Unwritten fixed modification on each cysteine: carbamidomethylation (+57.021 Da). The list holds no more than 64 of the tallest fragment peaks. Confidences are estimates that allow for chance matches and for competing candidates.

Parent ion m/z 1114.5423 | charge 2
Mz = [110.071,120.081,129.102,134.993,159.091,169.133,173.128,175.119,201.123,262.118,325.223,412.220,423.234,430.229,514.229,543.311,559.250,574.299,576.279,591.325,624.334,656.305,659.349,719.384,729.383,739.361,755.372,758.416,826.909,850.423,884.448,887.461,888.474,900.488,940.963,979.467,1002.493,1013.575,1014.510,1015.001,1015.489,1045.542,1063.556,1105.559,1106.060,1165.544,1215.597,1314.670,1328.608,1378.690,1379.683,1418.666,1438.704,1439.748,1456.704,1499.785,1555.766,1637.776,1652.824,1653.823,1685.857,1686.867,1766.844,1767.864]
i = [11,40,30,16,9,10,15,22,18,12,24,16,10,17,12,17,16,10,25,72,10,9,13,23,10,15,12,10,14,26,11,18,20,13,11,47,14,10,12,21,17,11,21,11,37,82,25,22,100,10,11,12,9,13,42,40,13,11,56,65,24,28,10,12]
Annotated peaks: 175.119 (y1+) | 423.234 (y3+) | 591.325 (y5+) | 719.384 (y6+) | 850.423 (y7+) | 979.467 (y8+) | 1165.544 (y9+) | 1328.608 (y10+) | 1456.704 (y11+) | 1555.766 (y12+) | 1652.824 (y13+) | 826.909 (y13++) | 940.963 (y15++) | 201.123 (b2+) | 576.279 (b5+) | 900.488 (b8+) | 1063.556 (b9+) | 1378.690 (b11+) | 1637.776 (b13+) | 574.299 (y5-NH3+) | 1438.704 (y11-H2O+) | 559.250 (b5-NH3+) | 656.305 (b6-NH3+) | 1045.542 (b9-H2O+) | 173.128 (a2+) | 262.118 (FN internal) | 325.223 (PVK internal) | 120.081 (immonium F) | 159.091 (immonium W) | 1379.683 (b11+ isotope) | 1653.823 (y13+ isotope)
Leading candidate: SLFNNPVKYWEMQPATFR
Chance of being right: 0.90
Could also be: none
Modifications: none
Molecular formula: C104H150N26O27S
Calculated mass: 2227.0884 Da
Error: -8.3 ppm
Backbone bonds with an ion: 13 of 17
Protein's organism: Homo sapiens
Measured neutral mass: 2227.070 Da

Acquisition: Taxon: Homo sapiens. Experimental condition: run type: fraction series; material: ureter tissue; clinical group: healthy; extract: whole tissue protein extract, OFFGel isoelectric focusing prefractionation, tryptic digest; method: Q Exactive, 120 min reversed-phase gradient, DDA; fraction: OFFGel fraction 9. MS/MS fragmentation: HCD.